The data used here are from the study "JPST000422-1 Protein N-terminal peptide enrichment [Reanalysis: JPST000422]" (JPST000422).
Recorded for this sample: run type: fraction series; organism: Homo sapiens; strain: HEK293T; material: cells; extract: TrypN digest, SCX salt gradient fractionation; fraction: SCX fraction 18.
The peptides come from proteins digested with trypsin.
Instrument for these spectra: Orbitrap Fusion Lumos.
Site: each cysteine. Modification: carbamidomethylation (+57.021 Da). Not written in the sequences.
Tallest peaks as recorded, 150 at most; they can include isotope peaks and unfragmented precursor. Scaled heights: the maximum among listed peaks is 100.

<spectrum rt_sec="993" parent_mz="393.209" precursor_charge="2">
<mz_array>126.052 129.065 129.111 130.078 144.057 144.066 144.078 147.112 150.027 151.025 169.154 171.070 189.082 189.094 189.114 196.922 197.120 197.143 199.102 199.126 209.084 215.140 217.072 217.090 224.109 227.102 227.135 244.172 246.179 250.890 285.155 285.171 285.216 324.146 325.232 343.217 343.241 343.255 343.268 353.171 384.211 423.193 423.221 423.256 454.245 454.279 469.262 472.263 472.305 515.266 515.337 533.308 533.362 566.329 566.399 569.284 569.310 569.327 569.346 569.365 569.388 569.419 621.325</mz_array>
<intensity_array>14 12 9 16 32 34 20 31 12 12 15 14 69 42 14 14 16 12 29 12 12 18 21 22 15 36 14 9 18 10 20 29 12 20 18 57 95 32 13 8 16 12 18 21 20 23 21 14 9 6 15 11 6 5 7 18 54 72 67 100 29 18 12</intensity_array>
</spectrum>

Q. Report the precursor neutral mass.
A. In daltons, 784.403, from (m/z − 1.00728) × 2.

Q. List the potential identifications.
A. DTPEPVK, 0.99

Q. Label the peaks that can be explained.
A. 147.112 y1 | 246.179 y2 | 343.241 y3 | 472.263 y4 | 569.327 y5 | 285.171 y5^2 | 217.090 b2 | 454.279 y4-18 | 189.082 a2 | 384.211 prec-18^2 | 423.221 internal PEPV

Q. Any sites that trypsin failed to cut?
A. Zero missed sites.

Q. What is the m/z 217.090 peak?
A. The signal at m/z 217.090 corresponds to b2, namely the first 2 residues (DT), charge 1+.

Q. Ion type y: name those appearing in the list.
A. y1, y2, y3, y4 and y5.